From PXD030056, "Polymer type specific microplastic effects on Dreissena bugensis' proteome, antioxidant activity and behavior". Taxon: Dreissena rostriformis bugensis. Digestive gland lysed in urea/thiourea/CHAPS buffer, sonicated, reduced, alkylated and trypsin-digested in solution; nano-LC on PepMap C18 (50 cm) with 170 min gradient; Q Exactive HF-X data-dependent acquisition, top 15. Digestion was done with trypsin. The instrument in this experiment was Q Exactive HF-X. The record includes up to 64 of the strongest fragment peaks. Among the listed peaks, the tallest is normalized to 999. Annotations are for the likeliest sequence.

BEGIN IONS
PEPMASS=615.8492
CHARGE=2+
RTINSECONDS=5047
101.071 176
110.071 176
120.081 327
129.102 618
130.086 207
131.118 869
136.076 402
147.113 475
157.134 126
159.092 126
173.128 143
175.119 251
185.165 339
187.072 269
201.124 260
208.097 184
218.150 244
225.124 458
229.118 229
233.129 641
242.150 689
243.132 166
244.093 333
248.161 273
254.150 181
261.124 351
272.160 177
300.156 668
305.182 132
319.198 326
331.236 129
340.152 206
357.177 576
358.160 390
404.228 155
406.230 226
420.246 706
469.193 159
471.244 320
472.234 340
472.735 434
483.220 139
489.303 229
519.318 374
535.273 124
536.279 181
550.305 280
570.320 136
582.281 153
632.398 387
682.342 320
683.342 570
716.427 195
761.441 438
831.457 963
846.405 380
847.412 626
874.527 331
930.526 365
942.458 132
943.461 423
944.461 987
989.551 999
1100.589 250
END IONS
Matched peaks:
* 147.113 = y1
* 248.161 = y2
* 319.198 = y3
* 420.246 = y4
* 519.318 = y5
* 632.398 = y6
* 761.441 = y7
* 874.527 = y8
* 989.551 = y9
* 242.150 = b2
* 357.177 = b3
* 129.102 = y1-18
* 130.086 = y1-17
* 1100.589 = y10-17
* 550.305 = y10-18^2
* 225.124 = b2-17
* 340.152 = b3-17
* 582.281 = b5-17
* 254.150 = int VTA-18
* 272.160 = int VTA
* 358.160 = int DLE
* 471.244 = int DLEL
* 101.071 = immonium Q
First choice: LQDLELVTATK
Confidence: 99%
Modifications: none
Chemical formula: C54H95N13O19
Calculated mass: 1229.6867 Da
Precursor mass error: -2.3 ppm
Bond coverage: 9 of 10
Neutral mass: 1229.684 Da
Residues whose order the peaks leave open: L1-Q2
Probably co-isolated: GDIPYFETSAK (2+, m/z 614.30): y2 218.150, y3 305.182, y4 406.230, y5 535.273, y6 682.342, y8 942.458